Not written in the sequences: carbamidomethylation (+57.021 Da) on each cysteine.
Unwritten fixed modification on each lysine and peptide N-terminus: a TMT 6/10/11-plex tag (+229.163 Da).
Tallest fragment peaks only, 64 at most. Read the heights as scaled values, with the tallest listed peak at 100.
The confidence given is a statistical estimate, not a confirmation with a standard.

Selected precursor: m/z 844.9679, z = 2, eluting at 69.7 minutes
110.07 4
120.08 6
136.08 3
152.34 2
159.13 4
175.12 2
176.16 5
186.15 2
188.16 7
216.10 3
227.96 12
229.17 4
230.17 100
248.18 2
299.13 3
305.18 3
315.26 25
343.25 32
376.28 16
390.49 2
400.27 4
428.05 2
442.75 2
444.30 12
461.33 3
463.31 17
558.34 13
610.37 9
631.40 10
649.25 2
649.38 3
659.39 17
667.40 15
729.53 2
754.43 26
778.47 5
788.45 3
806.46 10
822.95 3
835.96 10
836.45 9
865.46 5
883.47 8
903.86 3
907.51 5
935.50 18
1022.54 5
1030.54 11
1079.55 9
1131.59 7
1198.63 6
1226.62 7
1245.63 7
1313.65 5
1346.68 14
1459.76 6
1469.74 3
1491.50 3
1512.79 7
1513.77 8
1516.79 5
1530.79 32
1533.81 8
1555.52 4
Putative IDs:
1. LTNTFESGFSK (0.99)
PTMs: only the fixed ones; Chemical formula: C71[13C]8H123N15[15N]2O23; Calculated monoisotopic mass: 1687.9187 Da; Share of listed intensity explained: 74%; Protein match: Protein bottleneck (bnk, P40794); Residues: 151-161
Ions assigned: 120.08 is imm F | 216.10 is internal-TN | 230.17 is intact tag | 315.26 is a(1) | 343.25 is b(1) | 376.28 is y(1) | 444.30 is b(2) | 463.31 is y(2) | 558.34 is b(3) | 610.37 is y(3) | 631.40 is a(4) | 649.38 is y(4)-H2O | 659.39 is b(4) | 667.40 is y(4) | 754.43 is y(5) | 778.47 is a(5) | 788.45 is b(5)-H2O | 806.46 is b(5) | 835.96 is precursor-H2O 2+ | 836.45 is precursor-NH3 2+ | 865.46 is y(6)-H2O | 883.47 is y(6) | 907.51 is a(6) | 935.50 is b(6) | 1022.54 is b(7) | 1030.54 is y(7) | 1079.55 is b(8) | 1131.59 is y(8) | 1198.63 is a(9) | 1226.62 is b(9) | 1245.63 is y(9) | 1313.65 is b(10) | 1346.68 is y(10)

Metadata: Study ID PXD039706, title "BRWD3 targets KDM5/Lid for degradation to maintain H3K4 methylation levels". The analysed material came from Drosophila melanogaster. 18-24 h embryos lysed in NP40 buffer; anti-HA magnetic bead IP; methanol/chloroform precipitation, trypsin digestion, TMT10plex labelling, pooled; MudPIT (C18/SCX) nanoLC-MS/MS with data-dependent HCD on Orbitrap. Experimental condition: material: embryos; time: 18-24 h after egg laying; extract: anti-HA immunoprecipitation; mixed conditions: BRWD3-HA IP and Oregon-R control IP, 3 replicates each. Protein digestion was performed with trypsin. Recorded with HCD fragmentation (instrument: Orbitrap Fusion).